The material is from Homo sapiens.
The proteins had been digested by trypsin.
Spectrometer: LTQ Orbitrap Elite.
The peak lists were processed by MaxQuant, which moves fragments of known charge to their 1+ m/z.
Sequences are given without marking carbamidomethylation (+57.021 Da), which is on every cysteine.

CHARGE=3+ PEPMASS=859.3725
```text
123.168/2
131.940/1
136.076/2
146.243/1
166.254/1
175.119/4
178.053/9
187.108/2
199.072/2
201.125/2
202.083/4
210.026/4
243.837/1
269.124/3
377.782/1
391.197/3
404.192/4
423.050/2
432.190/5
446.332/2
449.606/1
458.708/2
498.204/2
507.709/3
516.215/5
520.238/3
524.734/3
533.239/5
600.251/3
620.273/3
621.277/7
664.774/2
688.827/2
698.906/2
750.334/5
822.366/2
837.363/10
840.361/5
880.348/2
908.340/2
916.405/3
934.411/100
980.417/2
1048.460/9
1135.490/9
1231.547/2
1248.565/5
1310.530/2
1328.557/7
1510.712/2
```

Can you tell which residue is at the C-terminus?
Arginine, i.e. R.

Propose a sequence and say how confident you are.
{"GPNYTSGYGTNSELSNPSETESER": "confident"}

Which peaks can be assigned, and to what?
* 175.119 = y1
* 391.197 = y3
* 520.238 = y4
* 621.277 = y5
* 750.334 = y6
* 837.363 = y7
* 934.411 = y8
* 1048.460 = y9
* 524.734 = y9 2+
* 1135.490 = y10
* 1248.565 = y11
* 269.124 = b3
* 432.190 = b4
* 533.239 = b5
* 620.273 = b6
* 840.361 = b8
* 1328.557 = b13
* 916.405 = y8-H2O
* 458.708 = y8-H2O 2+
* 1231.547 = y11-NH3
* 516.215 = b5-NH3
* 880.348 = b9-NH3
* 980.417 = b10-H2O
* 1310.530 = b13-H2O
* 404.192 = a4
* 201.125 = int LS
* 202.083 = int NS
* 136.076 = immonium Y

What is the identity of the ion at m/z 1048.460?
Ion: y9. m/z: 1048.460. Corresponds to the last 9 residues (NPSETESER), charge 1+.

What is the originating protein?
RNA-binding protein FXR1 (FXR1, P51114), residues 392 to 415.

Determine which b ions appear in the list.
b3, b4, b5, b6, b8 and b13.